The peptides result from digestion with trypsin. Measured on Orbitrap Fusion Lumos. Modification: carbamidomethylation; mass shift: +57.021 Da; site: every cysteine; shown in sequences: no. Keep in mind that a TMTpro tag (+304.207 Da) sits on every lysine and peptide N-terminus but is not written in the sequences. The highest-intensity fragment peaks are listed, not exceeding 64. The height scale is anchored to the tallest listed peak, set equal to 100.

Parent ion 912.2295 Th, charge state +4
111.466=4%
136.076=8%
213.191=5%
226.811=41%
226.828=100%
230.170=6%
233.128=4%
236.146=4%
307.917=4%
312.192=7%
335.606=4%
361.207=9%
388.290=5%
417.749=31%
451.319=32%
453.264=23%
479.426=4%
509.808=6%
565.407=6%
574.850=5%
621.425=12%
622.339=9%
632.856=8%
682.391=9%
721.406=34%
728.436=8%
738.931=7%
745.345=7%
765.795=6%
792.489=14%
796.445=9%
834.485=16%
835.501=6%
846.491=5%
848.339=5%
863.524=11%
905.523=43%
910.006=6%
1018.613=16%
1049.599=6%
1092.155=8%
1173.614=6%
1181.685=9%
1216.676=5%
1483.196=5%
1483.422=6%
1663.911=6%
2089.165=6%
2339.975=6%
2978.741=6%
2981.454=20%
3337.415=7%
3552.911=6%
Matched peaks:
451.32 y1 +K
621.43 y3 +GL
792.49 y5 +GN
863.52 y6 +A
1049.60 y7 +W
622.34 b3 +TSE
721.41 b4 +V
834.49 b5 +I
905.52 b6 +A
1018.61 b7 +I
1181.69 b8 +Y
846.49 y6-NH3
312.19 PIT internal
136.08 imm. Y
Ranked matches:
  TSEVIAIYPITPSSTM[Oxidation]AEQADAWAGNGLK | 0.90
Modified residues: oxidation on M16; Calculated monoisotopic mass: 3644.8893 Da; Intensity explained: 34%; Bonds covered: 11 of 28; Stretches of unproven order: T1-E3, P9-A22, G25-N26, G27-L28